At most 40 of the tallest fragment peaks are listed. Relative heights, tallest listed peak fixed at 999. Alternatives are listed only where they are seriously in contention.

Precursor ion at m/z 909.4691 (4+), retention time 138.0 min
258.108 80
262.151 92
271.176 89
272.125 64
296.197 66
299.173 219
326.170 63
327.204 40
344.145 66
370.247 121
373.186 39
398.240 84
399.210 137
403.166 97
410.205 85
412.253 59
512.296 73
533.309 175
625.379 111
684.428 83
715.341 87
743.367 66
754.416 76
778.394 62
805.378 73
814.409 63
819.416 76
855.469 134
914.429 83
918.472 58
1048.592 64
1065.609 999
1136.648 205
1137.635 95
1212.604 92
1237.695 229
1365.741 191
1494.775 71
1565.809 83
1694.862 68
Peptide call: VAAGVLC(cam)ELAQDKEAAEAIEAEGATAPLTELLHSR with an M+1 precursor (favoured, 75%); VAAGVLC(cam)ELAQ(deam)DKEAAEAIEAEGATAPLTELLHSR (outside chance, 10%); anything else (outside chance, 15%)
Protein: Catenin beta 1 (CTNNB1, A0ABI7WMP4) | Residues: 615-649 | Protein's organism: Felis catus | Neutral mass: 3633.847 Da (M+1 peak)
Fragment assignments for the first candidate:
262.151,y2
399.210,y3
512.296,y4
625.379,y5
754.416,y6
855.469,y7
1065.609,y9
533.309,y9 2+
1136.648,y10
1237.695,y11
1365.741,y13
1494.775,y14
1565.809,y15
1694.862,y16
299.173,b4
398.240,b5
778.394,b15 2+
1048.592,y9-NH3
271.176,a4
370.247,a5
258.108,int(AEG)
272.125,int(EAA)
403.166,int(LC(cam)E)

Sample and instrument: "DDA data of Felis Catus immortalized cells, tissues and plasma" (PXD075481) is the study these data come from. Sample species: Felis catus. The protein sample was treated with trypsin for digestion. Setup: Q Exactive HF, HCD.